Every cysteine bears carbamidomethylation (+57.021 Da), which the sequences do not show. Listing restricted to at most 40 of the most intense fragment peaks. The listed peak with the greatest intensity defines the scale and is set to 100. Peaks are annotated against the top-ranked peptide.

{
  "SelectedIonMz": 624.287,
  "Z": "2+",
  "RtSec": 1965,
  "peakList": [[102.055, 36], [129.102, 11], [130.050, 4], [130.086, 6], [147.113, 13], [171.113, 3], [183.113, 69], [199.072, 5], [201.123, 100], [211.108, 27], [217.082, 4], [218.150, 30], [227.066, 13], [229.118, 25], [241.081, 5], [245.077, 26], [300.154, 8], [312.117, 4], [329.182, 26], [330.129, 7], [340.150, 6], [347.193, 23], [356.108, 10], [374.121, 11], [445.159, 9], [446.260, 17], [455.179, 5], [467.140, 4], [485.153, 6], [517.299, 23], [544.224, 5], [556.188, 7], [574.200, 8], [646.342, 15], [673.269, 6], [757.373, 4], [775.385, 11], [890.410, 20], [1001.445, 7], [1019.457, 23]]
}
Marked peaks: 147.113 [y1 +K]; 218.150 [y2 +A]; 347.193 [y3 +E]; 446.260 [y4 +V]; 517.299 [y5 +A]; 646.342 [y6 +E]; 775.385 [y7 +E]; 890.410 [y8 +D]; 1019.457 [y9 +E]; 229.118 [b2 +EV]; 129.102 [y1-H2O]; 130.086 [y1-NH3]; 329.182 [y3-H2O]; 757.373 [y7-H2O]; 1001.445 [y9-H2O]; 211.108 [b2-H2O]; 340.150 [b3-H2O]; 455.179 [b4-H2O]; 102.055 [a1]; 201.123 [a2]; 171.113 [internal AV]; 217.082 [internal ED-CO]; 227.066 [internal ED-H2O]; 245.077 [internal ED]; 300.154 [internal EAV]; 312.117 [internal EEA-H2O]; 330.129 [internal EEA]; 356.108 [internal EDE-H2O]; 374.121 [internal EDE]; 445.159 [internal DEEA]
Plausible peptides:
  EVEDEEAVEAK [0.99]
Modifications: none; Cleavages seen: 9 of 10; Source protein: Heat shock protein 90 (hsp-90, Q18688); Location: 217-227; Protein's organism: Caenorhabditis elegans; Precursor neutral mass: 1246.559 Da; Residues whose order the peaks leave open: E1-V2

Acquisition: Species in the dataset: Caenorhabditis elegans and Homo sapiens. Enzyme used for proteolysis: trypsin. Run on Q Exactive HF, fragmented with HCD.